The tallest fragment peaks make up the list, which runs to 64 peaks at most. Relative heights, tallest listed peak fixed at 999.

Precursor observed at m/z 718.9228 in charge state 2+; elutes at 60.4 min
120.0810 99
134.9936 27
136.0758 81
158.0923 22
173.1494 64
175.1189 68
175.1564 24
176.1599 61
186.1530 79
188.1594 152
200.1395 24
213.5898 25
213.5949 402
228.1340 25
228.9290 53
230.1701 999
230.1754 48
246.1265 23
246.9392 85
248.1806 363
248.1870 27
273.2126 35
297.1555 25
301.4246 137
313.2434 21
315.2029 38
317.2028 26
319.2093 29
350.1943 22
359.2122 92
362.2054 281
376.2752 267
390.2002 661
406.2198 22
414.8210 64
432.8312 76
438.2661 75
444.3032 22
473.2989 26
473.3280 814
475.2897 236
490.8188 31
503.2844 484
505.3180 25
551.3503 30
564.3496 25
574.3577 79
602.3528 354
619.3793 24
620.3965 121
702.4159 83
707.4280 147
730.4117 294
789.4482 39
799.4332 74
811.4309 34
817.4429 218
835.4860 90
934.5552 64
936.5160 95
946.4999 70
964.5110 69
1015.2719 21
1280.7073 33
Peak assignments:
ion	m/z
y1	376.2752
y2	473.3280
y3	620.3965
y4	707.4280
y5	835.4860
y6	934.5552
b1	390.2002
b2	503.2844
b3	602.3528
b4	730.4117
b5	817.4429
b6	964.5110
b5-H2O	799.4332
b6-H2O	946.4999
a1	362.2054
a2	475.2897
a3	574.3577
a4	702.4159
a5	789.4482
a6	936.5160
internal VQ-CO	200.1395
internal VQ	228.1340
imm(F)	120.0810
whole tag	230.1701
Candidates:
* (tmt)-C(cam)LVQSFPK(tmt) (confidence 99%)
Modified residues: a TMT 6/10/11-plex tag on the N-terminus, carbamidomethylation on C1 and a TMT 6/10/11-plex tag on K8
Elemental formula: C60[13C]8H111N13[15N]2O16S
Calculated mass: 1435.8263 Da
Intensity explained: 69%
Backbone bonds with an ion: 7 of 7
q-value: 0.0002
Protein: NACHT and WD repeat domain-containing protein 2 (Nwd2, Q6P5U7)
Precursor neutral mass: 1435.831 Da
Residues the ladder does not order: none

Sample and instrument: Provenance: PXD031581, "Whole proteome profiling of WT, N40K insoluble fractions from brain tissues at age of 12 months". Sample species: Mus musculus. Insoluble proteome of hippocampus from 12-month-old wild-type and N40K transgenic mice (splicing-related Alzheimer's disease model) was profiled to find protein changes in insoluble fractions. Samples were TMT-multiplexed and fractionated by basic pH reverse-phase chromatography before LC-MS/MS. Conditions of this sample: run type: fraction series; material: hippocampus; time: 12 months of age; extract: RIPA-insoluble fraction (8 M urea, 2% SDS); tmt mix: wild type and N40K transgenic; fraction: 28. enzyme=trypsin. These are HCD spectra acquired on Q Exactive HF.